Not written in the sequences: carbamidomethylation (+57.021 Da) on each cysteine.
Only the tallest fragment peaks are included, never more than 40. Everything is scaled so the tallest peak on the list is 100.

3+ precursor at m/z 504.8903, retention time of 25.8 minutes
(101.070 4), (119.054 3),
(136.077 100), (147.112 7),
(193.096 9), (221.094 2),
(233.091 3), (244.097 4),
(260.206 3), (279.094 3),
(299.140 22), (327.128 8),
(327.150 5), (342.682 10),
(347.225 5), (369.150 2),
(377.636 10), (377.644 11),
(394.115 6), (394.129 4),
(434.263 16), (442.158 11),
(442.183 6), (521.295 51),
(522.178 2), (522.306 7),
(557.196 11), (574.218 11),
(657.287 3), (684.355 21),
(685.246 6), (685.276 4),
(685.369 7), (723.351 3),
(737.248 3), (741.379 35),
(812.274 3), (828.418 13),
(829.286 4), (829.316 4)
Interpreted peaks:
mz,ion
147.112,y1+
260.206,y2+
347.225,y3+
434.263,y4+
521.295,y5+
684.355,y6+
342.682,y6++
741.379,y7+
828.418,y8+
327.128,b2+
442.158,b3+
557.196,b4+
685.246,b5+
829.286,b7+
723.351,y7-H2O+
812.274,b7-NH3+
299.140,a2+
193.096,int GY-CO
221.094,int GY
244.097,int DQ
279.094,int YD
394.129,int YDD
522.178,int YDDQ
101.070,immonium Q
136.077,immonium Y
522.306,y5+ isotope
685.369,y6+ isotope
Best candidate: YYDDQSGYSSSIK
Probability correct: 99%
Calculated monoisotopic mass: 1511.6416 Da
Precursor error: +4.9 ppm
Matched intensity: 84%
Backbone bonds with an ion: 11 of 12
Measured neutral mass: 1511.649 Da

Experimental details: Organism of origin: Vitis vinifera. Apoplastic fluid from vacuum-infiltrated leaves; proteins precipitated with ammonium acetate in methanol, separated by 1D gel into two fractions, in-gel trypsin digestion; nanoLC425 Eksigent coupled to a TripleTOF 6600, search against NCBI Vitis vinifera. Recorded for this sample: material: leaf apoplastic fluid; extract: apoplastic proteins, methanol/ammonium acetate precipitated, in-gel trypsin digest. The protein sample was treated with trypsin for digestion. Mass spectrometer: TripleTOF 6600.